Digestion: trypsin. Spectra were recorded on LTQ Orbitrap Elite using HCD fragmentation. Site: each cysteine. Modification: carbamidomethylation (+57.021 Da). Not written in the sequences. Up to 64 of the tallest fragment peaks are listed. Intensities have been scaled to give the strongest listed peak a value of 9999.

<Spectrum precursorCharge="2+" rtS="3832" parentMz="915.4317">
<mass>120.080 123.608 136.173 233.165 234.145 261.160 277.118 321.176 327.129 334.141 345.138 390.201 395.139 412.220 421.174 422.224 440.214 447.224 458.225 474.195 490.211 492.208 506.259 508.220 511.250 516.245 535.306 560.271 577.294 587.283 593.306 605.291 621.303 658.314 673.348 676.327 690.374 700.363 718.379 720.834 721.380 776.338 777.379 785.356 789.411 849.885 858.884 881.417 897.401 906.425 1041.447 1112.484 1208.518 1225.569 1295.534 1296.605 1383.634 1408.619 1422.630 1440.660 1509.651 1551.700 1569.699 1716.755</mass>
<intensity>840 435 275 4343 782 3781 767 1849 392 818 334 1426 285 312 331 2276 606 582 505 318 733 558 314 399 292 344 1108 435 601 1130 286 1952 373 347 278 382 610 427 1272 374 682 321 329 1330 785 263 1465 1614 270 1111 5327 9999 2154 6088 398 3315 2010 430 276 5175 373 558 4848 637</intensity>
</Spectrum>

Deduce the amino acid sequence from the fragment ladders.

The precursor is at m/z 915.4317, its charge is 2+, and its neutral mass is 1828.849 Da.

y series, C-terminal end first, starting from the mass of water plus a proton (19.018):
y2 234.145: +215.127 = a gap that fits K + S (order open)
y3 321.176: +87.031 = S
y4 422.224: +101.048 = T
y5 535.306: +113.082 = L/I
y6 721.380: +186.074 = W
y7 881.417: +160.037 = C(+57.02)
y8 1041.447: +160.030 = C(+57.02)
y9 1112.484: +71.037 = A
y10 1225.569: +113.085 = L/I
y11 1296.605: +71.036 = A
y12 1383.634: +87.029 = S
y13 1440.660: +57.026 = G
y14 1569.699: +129.039 = E
y15 1716.755: +147.056 = F
Intact peptide (MH+) less the final y ion: 113.10 = L/I

b series read N-terminus first; origin at a proton (1.007):
b2 261.160: +260.153 = a gap that fits F + L/I (order open)
b3 390.201: +129.041 = E
b4 447.224: +57.023 = G
b6 605.291: +158.067 = a gap that fits A + S, or G + T (order open)
b7 718.379: +113.088 = L/I
b8 789.411: +71.032 = A

Partial sequence: LFEGSALACCWLTS<215.127>. Any L could be I.

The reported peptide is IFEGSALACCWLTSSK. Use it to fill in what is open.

215.127 = SK (calculated 215.127)
Its calculated mass is 1828.849 Da, and the precursor gives 1828.849.

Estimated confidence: 99%
What each peak is: y2 (234.145); y3 (321.176); y4 (422.224); y5 (535.306); y6 (721.380); y7 (881.417); y8 (1041.447); y9 (1112.484); y10 (1225.569); y11 (1296.605); y12 (1383.634); y13 (1440.660); y13(2+) (720.834); y14 (1569.699); y14(2+) (785.356); y15 (1716.755); y15(2+) (858.884); b2 (261.160); b3 (390.201); b4 (447.224); b6 (605.291); b7 (718.379); b8 (789.411); y14-H2O (1551.700); y15-H2O(2+) (849.885); b5-H2O (516.245); b6-H2O (587.283); b7-H2O (700.363); a2 (233.165); a6 (577.294); parent-H2O(2+) (906.425); int(FE) (277.118); int(FEG) (334.141); int(EGSA) (345.138); int(FEGS) (421.174); F immonium (120.080)